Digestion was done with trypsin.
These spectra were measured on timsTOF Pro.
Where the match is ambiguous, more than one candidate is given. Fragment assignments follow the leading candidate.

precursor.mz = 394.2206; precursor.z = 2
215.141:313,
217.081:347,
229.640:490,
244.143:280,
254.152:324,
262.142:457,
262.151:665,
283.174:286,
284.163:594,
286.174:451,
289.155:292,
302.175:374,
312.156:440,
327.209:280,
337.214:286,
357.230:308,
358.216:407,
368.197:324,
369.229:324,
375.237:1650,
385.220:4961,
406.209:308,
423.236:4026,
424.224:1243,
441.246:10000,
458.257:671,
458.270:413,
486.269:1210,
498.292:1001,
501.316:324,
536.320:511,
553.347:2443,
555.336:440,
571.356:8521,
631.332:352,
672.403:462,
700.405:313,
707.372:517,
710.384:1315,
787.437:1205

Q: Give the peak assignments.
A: [(284.163, "b3-H2O"), (302.175, "b3"), (312.156, "b6-H2O²⁺"), (368.197, "y3-NH3"), (385.220, "y3"), (486.269, "y4"), (700.405, "y6")]

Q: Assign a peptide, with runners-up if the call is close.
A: STLTTHK
Est. probability: 85%

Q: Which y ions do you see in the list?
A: y3, y4 and y6.

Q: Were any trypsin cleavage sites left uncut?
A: No missed sites.

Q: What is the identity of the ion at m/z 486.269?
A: Peak at m/z 486.269, assigned y4: the last 4 residues (TTHK), charge 1+.

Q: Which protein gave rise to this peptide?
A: Zinc finger protein 677 (Zfp677, Q6PEP4), residues 366 to 372 (shared; other genes: 1).